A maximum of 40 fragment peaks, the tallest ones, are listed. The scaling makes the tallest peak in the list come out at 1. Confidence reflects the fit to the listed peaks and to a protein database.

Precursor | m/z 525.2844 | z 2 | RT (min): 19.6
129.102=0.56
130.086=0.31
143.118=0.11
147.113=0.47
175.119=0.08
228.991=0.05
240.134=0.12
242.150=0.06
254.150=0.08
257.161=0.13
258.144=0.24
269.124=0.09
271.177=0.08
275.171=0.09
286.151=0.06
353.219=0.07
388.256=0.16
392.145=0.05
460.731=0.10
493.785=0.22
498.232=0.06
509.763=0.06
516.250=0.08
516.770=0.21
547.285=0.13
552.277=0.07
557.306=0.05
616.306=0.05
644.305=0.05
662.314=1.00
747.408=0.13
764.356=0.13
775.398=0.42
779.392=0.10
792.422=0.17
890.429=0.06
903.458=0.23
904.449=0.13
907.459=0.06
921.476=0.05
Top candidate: K(+14.02)QFEDLQK
Probability: 90%
Elemental formula: C47H76N12O15; Monoisotopic mass: 1048.5553 Da; Precursor mass error: -1.0 ppm; Bond coverage: 6 of 7; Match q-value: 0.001; Measured neutral mass: 1048.554 Da
Peaks accounted for:
662.314 → b5
129.102 → y1-H2O
147.113 → y1
775.398 → b6
130.086 → y1-NH3
258.144 → y2-NH3
903.458 → b7
516.770 → prec-NH3++
388.256 → y3
547.285 → b4
747.408 → a6
257.161 → y2-H2O
779.392 → y6
275.171 → y2
254.150 → b2-NH3
271.177 → b2
890.429 → y7-NH3
907.459 → y7
242.150 → internal LQ
644.305 → b5-H2O
392.145 → internal FED

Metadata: Conditions of this sample: organism: Metallosphaera javensis and Candidatus Micrarchaeota ARM-1; material: whole cells; treatment: co-culture with symbiont ARM-1. The enzyme used for digestion was trypsin. MS/MS on Orbitrap Exploris 480, fragmentation by HCD.